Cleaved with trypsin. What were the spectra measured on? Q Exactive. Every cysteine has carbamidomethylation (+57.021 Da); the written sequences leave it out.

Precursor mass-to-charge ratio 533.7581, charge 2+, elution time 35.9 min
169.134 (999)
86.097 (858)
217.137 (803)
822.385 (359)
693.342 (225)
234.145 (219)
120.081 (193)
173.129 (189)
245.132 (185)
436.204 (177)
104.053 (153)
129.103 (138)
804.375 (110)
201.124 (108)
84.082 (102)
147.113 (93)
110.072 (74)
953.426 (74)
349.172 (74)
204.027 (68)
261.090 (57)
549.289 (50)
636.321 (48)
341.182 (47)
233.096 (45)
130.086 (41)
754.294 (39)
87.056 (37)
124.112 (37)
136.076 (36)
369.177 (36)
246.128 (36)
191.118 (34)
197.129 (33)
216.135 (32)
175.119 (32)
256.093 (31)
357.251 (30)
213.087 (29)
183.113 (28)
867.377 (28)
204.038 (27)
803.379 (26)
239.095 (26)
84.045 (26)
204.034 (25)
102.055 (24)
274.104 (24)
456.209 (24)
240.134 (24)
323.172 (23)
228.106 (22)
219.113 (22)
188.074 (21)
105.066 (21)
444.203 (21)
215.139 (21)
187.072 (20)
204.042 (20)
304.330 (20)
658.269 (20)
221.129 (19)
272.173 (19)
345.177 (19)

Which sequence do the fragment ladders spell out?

Precursor neutral mass is 1065.502 Da (m/z 533.7581, charge state 2+).

Starting from water plus a proton (19.018), the y series reads from the C-terminus:
y1 147.113: +128.095 = K
y2 234.145: +87.032 = S
y3 349.172: +115.027 = maybe D
y4 436.204: +87.032 = S
y5 549.289: +113.085 = L/I
y6 636.321: +87.032 = S
y7 693.342: +57.021 = G
y8 822.385: +129.043 = E
y9 953.426: +131.041 = M
What remains between the final y ion and the whole peptide (MH+)? 113.08 = L/I

Together the steps give LMEGSLS{115.027}SK, with each open stretch written as its mass. Each L may be isoleucine.

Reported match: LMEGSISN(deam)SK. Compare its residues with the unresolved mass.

N(deam) accounts for the 115.027 gap (calc. 115.027).
Its calculated mass is 1065.501 Da, and the precursor gives 1065.502.

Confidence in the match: confident
Explained peaks: 86.097 immonium L/I | 217.137 a2 | 822.385 y8 | 693.342 y7 | 234.145 y2 | 173.129 int SI-28 | 245.132 b2 | 436.204 y4 | 104.053 immonium M | 129.103 y1-18 | 804.375 y8-18 | 201.124 int SI | 84.082 immonium K-17 | 147.113 y1 | 953.426 y9 | 349.172 y3 | 261.090 int ME | 549.289 y5 | 636.321 y6 | 233.096 int ME-28 | 130.086 y1-17 | 216.135 y2-18 | 256.093 int EGS-18 | 183.113 int SI-18 | 84.045 immonium E-18 | 102.055 immonium E | 274.104 int EGS | 187.072 int EG | 345.177 int GSIS